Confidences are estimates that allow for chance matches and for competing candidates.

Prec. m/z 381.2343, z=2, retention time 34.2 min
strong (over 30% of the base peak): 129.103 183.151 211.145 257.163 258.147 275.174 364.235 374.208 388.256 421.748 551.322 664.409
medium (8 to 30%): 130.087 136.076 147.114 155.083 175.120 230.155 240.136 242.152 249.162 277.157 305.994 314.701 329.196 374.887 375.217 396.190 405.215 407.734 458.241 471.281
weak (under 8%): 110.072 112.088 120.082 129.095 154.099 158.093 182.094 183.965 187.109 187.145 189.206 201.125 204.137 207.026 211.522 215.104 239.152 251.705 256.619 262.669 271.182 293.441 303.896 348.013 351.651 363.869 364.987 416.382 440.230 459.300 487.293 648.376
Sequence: PLYIQK, 0.98
Mass error: +7.5 ppm
Bond coverage: 5 of 5
Observed mass: 760.454 Da
Order not fixed by the main ion series: none
Peak assignments:
ion	m/z
y1-H2O	129.103
y1-NH3	130.087
imm Y	136.076
y1	147.114
a2	183.151
b2	211.145
internal-IQ	242.152
internal-LY-CO	249.162
y2-H2O	257.163
y2-NH3	258.147
y2	275.174
internal-LY	277.157
b3	374.208
y3	388.256
internal-YIQ	405.215
a4	459.300
b4	487.293
y4	551.322
y5	664.409

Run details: Material from Homo sapiens was analysed. Protease: trypsin. Fragment ions were generated by HCD.